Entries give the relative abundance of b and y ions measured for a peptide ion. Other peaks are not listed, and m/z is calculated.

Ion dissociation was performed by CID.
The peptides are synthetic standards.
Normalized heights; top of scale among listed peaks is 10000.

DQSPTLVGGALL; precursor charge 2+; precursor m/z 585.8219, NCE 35
244.093 : 410 b2; 245.186 : 628 y2; 316.223 : 152 y3; 331.125 : 581 b3; 373.245 : 303 y4
428.178 : 283 b4; 430.266 : 7271 y5; 529.225 : 5562 b5; 529.334 : 5562 y6; 642.309 : 4292 b6
642.419 : 4292 y7; 741.378 : 10000 b7; 743.466 : 341 y8; 798.399 : 436 b8; 840.519 : 1186 y9
855.421 : 242 b9; 926.458 : 1516 b10; 927.551 : 707 y10; 1039.542 : 660 b11; 1055.609 : 4 y11

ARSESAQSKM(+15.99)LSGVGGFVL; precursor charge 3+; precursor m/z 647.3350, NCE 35
228.146 : 28 b2; 231.170 : 394 y2; 301.648 : 17 b6²⁺; 315.178 : 17 b3; 365.678 : 74 b7²⁺
378.239 : 57 y3; 409.194 : 27 b8²⁺; 435.260 : 70 y4; 444.220 : 86 b4; 473.241 : 95 b9²⁺
492.282 : 1144 y5; 531.252 : 109 b5; 546.759 : 149 b10²⁺; 591.350 : 346 y6; 602.289 : 170 b6
605.829 : 200 y12²⁺; 646.817 : 6 b12²⁺; 675.328 : 268 b13²⁺; 724.862 : 3934 b14²⁺; 730.348 : 298 b7
735.404 : 306 y8; 753.372 : 785 b15²⁺; 781.883 : 1538 b16²⁺; 813.414 : 99 y16²⁺; 817.380 : 155 b8
848.488 : 335 y9; 855.417 : 10000 b17²⁺; 904.952 : 6247 b18²⁺; 945.475 : 23 b9; 995.523 : 48 y10
1092.510 : 6 b10; 1123.618 : 21 y11; 1205.594 : 7 b11; 1210.650 : 14 y12; 1292.626 : 3 b12

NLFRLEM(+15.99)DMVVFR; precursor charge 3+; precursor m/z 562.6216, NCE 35
175.119 : 89 y1; 211.132 : 70 y3²⁺; 228.134 : 709 b2; 260.666 : 68 y4²⁺; 266.156 : 16 b4²⁺
322.187 : 622 y2; 326.186 : 44 y5²⁺; 375.203 : 181 b3; 383.699 : 24 y6²⁺; 387.219 : 89 b6²⁺
421.256 : 1881 y3; 457.217 : 437 y7²⁺; 460.737 : 239 b7²⁺; 518.250 : 890 b8²⁺; 520.324 : 1625 y4
521.738 : 557 y8²⁺; 531.304 : 201 b4; 578.280 : 100 y9²⁺; 583.770 : 1192 b9²⁺; 633.305 : 1482 b10²⁺
644.388 : 120 b5; 651.365 : 173 y5; 656.331 : 593 y10²⁺; 682.839 : 253 b11²⁺; 729.865 : 10000 y11²⁺
756.373 : 196 b12²⁺; 766.392 : 304 y6; 773.430 : 227 b6; 786.407 : 189 y12²⁺; 913.427 : 183 y7
920.466 : 35 b7; 1035.493 : 160 b8; 1042.470 : 9 y8; 1155.554 : 4 y9; 1166.533 : 105 b9
1265.602 : 23 b10; 1364.670 : 3 b11

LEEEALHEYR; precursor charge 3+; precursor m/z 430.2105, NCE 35
175.119 : 138 y1; 234.116 : 16 y3²⁺; 243.134 : 4299 b2; 302.646 : 482 y4²⁺; 338.182 : 901 y2
359.188 : 242 y5²⁺; 372.177 : 303 b3; 394.706 : 869 y6²⁺; 459.227 : 1174 y7²⁺; 467.225 : 553 y3
476.225 : 233 b8²⁺; 501.219 : 108 b4; 557.756 : 25 b9²⁺; 572.256 : 144 b5; 588.270 : 10000 y9²⁺
604.284 : 683 y4; 685.340 : 73 b6; 717.368 : 195 y5; 788.405 : 180 y6; 822.399 : 1 b7
917.448 : 37 y7; 951.442 : 1 b8; 1114.505 : 1 b9

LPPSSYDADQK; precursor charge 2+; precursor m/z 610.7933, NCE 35
211.144 : 1030 b2; 275.171 : 744 y2; 308.197 : 80 b3; 370.167 : 13 y6²⁺; 390.198 : 58 y3
395.229 : 130 b4; 413.682 : 9 y7²⁺; 461.235 : 500 y4; 482.261 : 177 b5; 505.725 : 2896 y9²⁺
554.251 : 9507 y10²⁺; 576.262 : 206 y5; 645.324 : 158 b6; 739.326 : 400 y6; 760.351 : 483 b7
826.358 : 378 y7; 831.388 : 117 b8; 913.390 : 444 y8; 946.415 : 1583 b9; 1010.443 : 10000 y9
1074.474 : 118 b10; 1107.495 : 79 y10

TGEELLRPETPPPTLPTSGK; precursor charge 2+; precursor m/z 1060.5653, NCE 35
392.214 : 124 y4; 417.162 : 100 b4; 489.267 : 5420 y5; 497.782 : 261 y10²⁺; 530.246 : 213 b5
548.306 : 42 y11²⁺; 563.791 : 55 b10²⁺; 602.351 : 1146 y6; 612.317 : 71 b11²⁺; 643.330 : 309 b6
660.843 : 300 b12²⁺; 661.354 : 115 y13²⁺; 703.398 : 159 y7; 739.404 : 389 y14²⁺; 759.894 : 162 b14²⁺
795.946 : 389 y15²⁺; 799.431 : 4417 b7; 800.451 : 2241 y8; 816.436 : 493 b15²⁺; 864.962 : 81 b16²⁺
896.484 : 312 b8; 897.504 : 2125 y9; 915.486 : 85 b17²⁺; 959.002 : 176 b18²⁺; 981.531 : 400 y18²⁺
987.513 : 223 b19²⁺; 994.557 : 8813 y10; 1025.526 : 3784 b9; 1095.604 : 2448 y11; 1126.574 : 8516 b10
1223.627 : 392 b11; 1224.647 : 291 y12; 1320.679 : 668 b12; 1321.700 : 4102 y13; 1417.732 : 149 b13
1477.801 : 1440 y14; 1518.780 : 1562 b14; 1590.885 : 301 y15; 1631.864 : 10000 b15; 1703.969 : 66 y16
1829.964 : 485 b17; 1833.012 : 24 y17; 1916.996 : 136 b18; 1974.018 : 147 b19

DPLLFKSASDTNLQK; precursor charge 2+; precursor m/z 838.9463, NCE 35
275.171 : 41 y2; 326.171 : 437 b3; 388.255 : 63 y3; 401.229 : 4 b7²⁺; 403.206 : 6 y7²⁺
439.255 : 508 b4; 480.263 : 24 b9²⁺; 482.241 : 14 y9²⁺; 502.298 : 87 y4; 537.777 : 9 b10²⁺
546.288 : 60 y10²⁺; 586.324 : 756 b5; 588.301 : 17 b11²⁺; 603.346 : 799 y5; 619.822 : 134 y11²⁺
645.322 : 54 b12²⁺; 676.364 : 446 y12²⁺; 701.864 : 108 b13²⁺; 714.419 : 157 b6; 718.373 : 192 y6
732.906 : 432 y13²⁺; 765.894 : 85 b14²⁺; 781.433 : 10000 y14²⁺; 801.451 : 224 b7; 805.405 : 493 y7
872.488 : 158 b8; 876.442 : 530 y8; 959.520 : 292 b9; 963.474 : 1919 y9; 1074.547 : 593 b10
1091.569 : 888 y10; 1175.594 : 91 b11; 1238.638 : 1108 y11; 1289.637 : 99 b12; 1351.722 : 199 y12
1402.721 : 190 b13; 1464.806 : 18 y13; 1530.780 : 94 b14

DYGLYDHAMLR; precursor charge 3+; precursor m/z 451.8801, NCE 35
175.119 : 378 y1; 245.644 : 19 y4²⁺; 279.098 : 10000 b2; 288.203 : 527 y2; 314.173 : 3665 y5²⁺
336.119 : 2810 b3; 371.687 : 3757 y6²⁺; 419.243 : 2195 y3; 432.680 : 635 b7²⁺; 453.219 : 492 y7²⁺
468.198 : 21 b8²⁺; 490.281 : 1947 y4; 509.761 : 7539 y8²⁺; 533.719 : 268 b9²⁺; 590.261 : 95 b10²⁺
612.266 : 557 b5; 627.340 : 756 y5; 727.293 : 44 b6; 742.366 : 110 y6; 864.352 : 20 b7
905.430 : 48 y7

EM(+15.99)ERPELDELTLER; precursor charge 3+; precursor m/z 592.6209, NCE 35
175.119 : 183 y1; 209.126 : 40 y3²⁺; 259.650 : 589 y4²⁺; 277.085 : 139 b2; 304.162 : 1219 y2
316.192 : 453 y5²⁺; 330.145 : 96 b5²⁺; 380.714 : 235 y6²⁺; 394.666 : 106 b6²⁺; 406.128 : 41 b3
417.246 : 3625 y3; 438.227 : 369 y7²⁺; 451.208 : 186 b7²⁺; 494.769 : 210 y8²⁺; 508.721 : 249 b8²⁺
518.293 : 10000 y4; 559.290 : 407 y9²⁺; 562.229 : 97 b4; 573.243 : 971 b9²⁺; 607.817 : 641 y10²⁺
629.785 : 1006 b10²⁺; 631.377 : 3254 y5; 659.282 : 80 b5; 680.308 : 475 b11²⁺; 685.867 : 512 y11²⁺
750.389 : 1179 y12²⁺; 760.420 : 1464 y6; 788.324 : 128 b6; 801.372 : 152 b13²⁺; 823.906 : 160 y13²⁺
875.447 : 1305 y7; 901.408 : 170 b7; 988.531 : 185 y8; 1016.435 : 89 b8; 1117.573 : 6 y9
1145.478 : 176 b9; 1214.626 : 26 y10; 1258.562 : 13 b10

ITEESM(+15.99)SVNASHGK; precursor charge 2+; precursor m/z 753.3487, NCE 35
215.139 : 123 b2; 341.193 : 1548 y3; 344.182 : 308 b3; 428.225 : 3738 y4; 473.224 : 1219 b4
499.262 : 2971 y5; 517.240 : 936 y10²⁺; 560.256 : 654 b5; 581.761 : 1482 y11²⁺; 613.305 : 10000 y6
646.283 : 6606 y12²⁺; 651.785 : 349 b12²⁺; 696.807 : 7632 y13²⁺; 707.292 : 850 b6; 712.374 : 6577 y7
794.324 : 456 b7; 799.406 : 6699 y8; 893.392 : 1456 b8; 946.441 : 4294 y9; 1007.435 : 870 b9
1033.473 : 7783 y10; 1078.472 : 2094 b10; 1162.516 : 2876 y11; 1165.504 : 691 b11; 1291.558 : 2028 y12
1302.563 : 3508 b12; 1359.584 : 445 b13; 1392.606 : 144 y13

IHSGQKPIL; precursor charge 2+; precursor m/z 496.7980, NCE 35
198.106 : 7 b4²⁺; 245.186 : 70 y2; 251.150 : 5107 b2; 326.182 : 48 b6²⁺; 328.211 : 5 y6²⁺
338.182 : 826 b3; 342.239 : 861 y3; 374.709 : 307 b7²⁺; 395.204 : 157 b4; 431.251 : 4417 b8²⁺
440.256 : 3250 y8²⁺; 470.334 : 476 y4; 523.262 : 667 b5; 598.392 : 130 y5; 651.357 : 1218 b6
655.414 : 1487 y6; 742.446 : 10000 y7; 748.410 : 90 b7; 861.494 : 216 b8; 879.505 : 63 y8

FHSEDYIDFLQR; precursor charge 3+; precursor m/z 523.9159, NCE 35
175.119 : 453 y1; 251.108 : 60 b4²⁺; 285.135 : 157 b2; 303.178 : 2932 y2; 308.622 : 24 b5²⁺
372.167 : 55 b3; 396.224 : 1123 y6²⁺; 416.262 : 4048 y3; 446.695 : 4429 b7²⁺; 477.756 : 119 y7²⁺
501.209 : 141 b4; 504.209 : 2903 b8²⁺; 535.269 : 11 y8²⁺; 563.330 : 3601 y4; 577.743 : 1869 b9²⁺
616.236 : 399 b5; 634.285 : 3198 b10²⁺; 643.307 : 171 y10²⁺; 678.357 : 10000 y5; 698.314 : 1997 b11²⁺
779.299 : 6035 b6; 791.441 : 442 y6; 892.384 : 1530 b7; 954.504 : 7 y7; 1007.411 : 944 b8
1069.531 : 1 y8; 1154.479 : 403 b9; 1267.563 : 3 b10; 1285.606 : 3 y10

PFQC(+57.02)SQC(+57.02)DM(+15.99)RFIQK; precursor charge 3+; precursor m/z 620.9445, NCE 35
245.128 : 997 b2; 268.166 : 19 y4²⁺; 275.171 : 199 y2; 346.216 : 71 y5²⁺; 373.187 : 855 b3
388.255 : 717 y3; 419.734 : 1764 y6²⁺; 477.247 : 190 y7²⁺; 533.218 : 950 b4; 535.324 : 217 y4
557.263 : 668 y8²⁺; 663.755 : 158 b10²⁺; 664.808 : 1140 y10²⁺; 691.425 : 83 y5; 737.289 : 770 b11²⁺
744.823 : 5000 y11²⁺; 748.308 : 280 b6; 793.831 : 489 b12²⁺; 808.853 : 10000 y12²⁺; 838.460 : 357 y6
857.860 : 1600 b13²⁺; 882.387 : 5493 y13²⁺; 908.339 : 195 b7; 953.487 : 122 y7; 1023.366 : 1143 b8
1113.518 : 92 y8; 1170.401 : 23 b9; 1241.577 : 16 y9; 1326.502 : 36 b10; 1473.571 : 9 b11
1586.655 : 20 b12

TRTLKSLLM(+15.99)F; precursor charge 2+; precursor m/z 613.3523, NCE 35
258.156 : 732 b2; 300.695 : 62 b5²⁺; 313.122 : 4111 y2; 344.211 : 94 b6²⁺; 359.204 : 455 b3
377.712 : 148 y6²⁺; 400.753 : 287 b7²⁺; 426.206 : 1821 y3; 434.254 : 625 y7²⁺; 457.295 : 1919 b8²⁺
472.288 : 2720 b4; 484.778 : 2416 y8²⁺; 530.813 : 4624 b9²⁺; 600.383 : 5610 b5; 626.322 : 862 y5
687.415 : 995 b6; 754.417 : 757 y6; 800.499 : 4321 b7; 867.501 : 252 y7; 913.583 : 10000 b8
968.549 : 779 y8; 1060.618 : 150 b9